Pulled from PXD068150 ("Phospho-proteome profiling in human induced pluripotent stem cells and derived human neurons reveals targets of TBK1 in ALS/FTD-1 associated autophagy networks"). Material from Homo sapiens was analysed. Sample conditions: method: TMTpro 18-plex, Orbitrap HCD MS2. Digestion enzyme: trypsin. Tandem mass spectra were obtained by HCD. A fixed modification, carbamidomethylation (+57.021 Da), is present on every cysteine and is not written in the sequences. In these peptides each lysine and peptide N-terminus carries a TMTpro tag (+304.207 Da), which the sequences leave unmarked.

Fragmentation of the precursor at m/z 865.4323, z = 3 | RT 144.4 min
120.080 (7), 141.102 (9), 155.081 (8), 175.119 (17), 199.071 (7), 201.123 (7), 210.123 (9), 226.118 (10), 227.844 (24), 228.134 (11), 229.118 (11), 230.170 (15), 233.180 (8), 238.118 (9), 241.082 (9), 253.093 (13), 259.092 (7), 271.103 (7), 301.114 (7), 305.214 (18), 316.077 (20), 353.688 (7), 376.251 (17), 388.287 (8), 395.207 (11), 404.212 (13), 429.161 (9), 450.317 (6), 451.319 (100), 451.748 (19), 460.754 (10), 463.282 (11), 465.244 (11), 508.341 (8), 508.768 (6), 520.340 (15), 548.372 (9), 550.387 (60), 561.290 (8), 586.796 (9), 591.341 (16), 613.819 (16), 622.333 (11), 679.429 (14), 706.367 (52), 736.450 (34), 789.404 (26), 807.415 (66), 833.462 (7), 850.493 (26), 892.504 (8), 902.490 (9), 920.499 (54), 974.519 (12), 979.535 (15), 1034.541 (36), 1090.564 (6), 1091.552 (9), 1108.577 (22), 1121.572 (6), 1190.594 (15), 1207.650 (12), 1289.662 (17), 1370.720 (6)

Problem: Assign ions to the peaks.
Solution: [(451.319, "y1+"), (550.387, "y2+"), (679.429, "y3+"), (736.450, "y4+"), (850.493, "y5+"), (979.535, "y6+"), (1108.577, "y7+"), (1207.650, "y8+"), (376.251, "b1+"), (463.282, "b2+"), (591.341, "b3+"), (706.367, "b4+"), (807.415, "b5+"), (920.499, "b6+"), (1034.541, "b7+"), (1121.572, "b8+"), (833.462, "y5-NH3+"), (1090.564, "y7-H2O+"), (1091.552, "y7-NH3+"), (789.404, "b5-H2O+"), (902.490, "b6-H2O+"), (1190.594, "b9-H3PO4+"), (1289.662, "b10-H3PO4+"), (892.504, "a6+"), (201.123, "VE-CO internal"), (228.134, "IN internal"), (229.118, "VE internal"), (241.082, "EE-H2O internal"), (259.092, "EE internal"), (301.114, "ENG internal"), (305.214, "intact tag")]

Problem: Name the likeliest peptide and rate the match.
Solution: ASQDTINSS(+79.97)VVEENGEVK, 98%

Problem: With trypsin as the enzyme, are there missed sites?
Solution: Zero.

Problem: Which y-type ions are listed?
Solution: y1, y2, y3, y4, y5, y6, y7 and y8.